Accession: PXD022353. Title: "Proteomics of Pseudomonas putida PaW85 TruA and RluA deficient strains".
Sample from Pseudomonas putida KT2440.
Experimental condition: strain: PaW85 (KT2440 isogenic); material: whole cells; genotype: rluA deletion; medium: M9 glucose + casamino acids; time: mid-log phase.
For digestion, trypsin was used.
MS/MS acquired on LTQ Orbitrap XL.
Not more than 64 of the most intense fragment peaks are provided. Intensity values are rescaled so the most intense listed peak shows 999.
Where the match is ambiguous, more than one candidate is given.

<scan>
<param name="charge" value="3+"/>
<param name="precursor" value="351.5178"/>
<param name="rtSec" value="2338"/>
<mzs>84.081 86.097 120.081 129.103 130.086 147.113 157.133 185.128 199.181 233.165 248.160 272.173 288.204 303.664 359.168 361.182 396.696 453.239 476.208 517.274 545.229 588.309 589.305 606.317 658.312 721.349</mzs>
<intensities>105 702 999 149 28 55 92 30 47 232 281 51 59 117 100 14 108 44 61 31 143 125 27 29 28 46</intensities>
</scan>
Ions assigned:
y1 147.11
y2 248.16
y5 606.32
y5²⁺ 303.66
y6 721.35
y6²⁺ 361.18
y7²⁺ 396.70
y8²⁺ 453.24
y1-H2O 129.10
y1-NH3 130.09
y5-H2O 588.31
a2 233.17
internal LA-CO 157.13
internal LA 185.13
internal DSR 359.17
K-NH3 immonium 84.08
L/I immonium 86.10
F immonium 120.08
Proposed sequence: FLADSRDTK - very strong
Modified residues: none
Formula: C45H73N13O16
Theoretical neutral mass: 1051.5298 Da
Matched intensity: 88%
Backbone bonds with an ion: 6 of 8
Precursor neutral mass: 1051.532 Da